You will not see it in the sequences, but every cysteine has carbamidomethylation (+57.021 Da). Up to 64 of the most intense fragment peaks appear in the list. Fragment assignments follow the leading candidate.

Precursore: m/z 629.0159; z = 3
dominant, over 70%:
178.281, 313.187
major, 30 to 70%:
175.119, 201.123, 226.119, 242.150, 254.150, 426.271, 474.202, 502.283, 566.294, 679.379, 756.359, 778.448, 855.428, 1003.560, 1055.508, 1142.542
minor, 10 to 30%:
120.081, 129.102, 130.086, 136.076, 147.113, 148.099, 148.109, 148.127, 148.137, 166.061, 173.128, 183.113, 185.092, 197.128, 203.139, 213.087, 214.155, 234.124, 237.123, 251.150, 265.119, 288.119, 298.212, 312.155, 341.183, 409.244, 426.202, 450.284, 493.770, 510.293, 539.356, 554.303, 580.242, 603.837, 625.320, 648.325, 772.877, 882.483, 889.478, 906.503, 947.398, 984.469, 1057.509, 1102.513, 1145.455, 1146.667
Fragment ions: imm. F = 120.081 | imm. Y = 136.076 | y1 = 175.119 | b2 = 251.150 | y8-NH3²⁺ = 493.770 | y8²⁺ = 502.283 | b9²⁺ = 554.303 | y4 = 566.294 | b10²⁺ = 603.837 | y5 = 679.379 | y6 = 778.448 | b7 = 882.483 | y7-NH3 = 889.478 | y7 = 906.503 | y8 = 1003.560
First choice: IHNKLEFPQVLYLDR [high, 99%]
Modified residues: none | Molecular formula: C88H137N23O23 | Precursor error: +0.1 ppm | Matched intensity: 26% | Bond coverage: 7 of 14 | Protein: Ubiquitin carboxyl-terminal hydrolase 25 (USP25, Q9UHP3) | Organism: Homo sapiens | Neutral mass: 1884.026 Da

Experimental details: This one is from Homo sapiens. Experimental condition: material: SDS-PAGE gel band of crosslinked product (~126 kDa); treatment: crosslinking with Rab5a(Q79L)-GTP carrying BrCO6K at position 84; crosslinking partner: VPS34 complex II. Proteolytic enzyme: trypsin. The mass spectrometer was Orbitrap Fusion Lumos.